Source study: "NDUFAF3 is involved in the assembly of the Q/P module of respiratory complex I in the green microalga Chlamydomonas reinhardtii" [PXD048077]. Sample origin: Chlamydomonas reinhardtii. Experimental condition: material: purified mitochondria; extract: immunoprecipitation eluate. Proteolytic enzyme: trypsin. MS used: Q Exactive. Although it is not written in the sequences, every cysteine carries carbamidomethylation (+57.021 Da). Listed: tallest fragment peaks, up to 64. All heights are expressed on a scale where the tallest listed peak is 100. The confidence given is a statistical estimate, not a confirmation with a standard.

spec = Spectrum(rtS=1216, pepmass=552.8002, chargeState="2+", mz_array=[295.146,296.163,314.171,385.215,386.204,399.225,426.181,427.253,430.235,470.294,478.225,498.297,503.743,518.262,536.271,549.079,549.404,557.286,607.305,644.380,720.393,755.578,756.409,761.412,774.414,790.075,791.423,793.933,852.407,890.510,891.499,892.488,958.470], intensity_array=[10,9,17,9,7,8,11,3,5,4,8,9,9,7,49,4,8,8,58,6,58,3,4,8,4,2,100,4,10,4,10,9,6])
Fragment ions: 295.146 = y7-H2O^2, 296.163 = b3-H2O, 314.171 = b3, 385.215 = b4, 498.297 = b5, 518.262 = y6-H2O, 536.271 = y6, 607.305 = y7, 720.393 = y8, 774.414 = y9-NH3, 791.423 = y9, 890.510 = y10, 958.470 = b11
Top candidate: DVVAIASTGSGK [almost certain]
Modified residues: none; Formula: C46H81N13O18; Monoisotopic mass: 1103.5823 Da; Precursor mass error: +3.3 ppm; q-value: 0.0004; Protein's organism: Chlamydomonas reinhardtii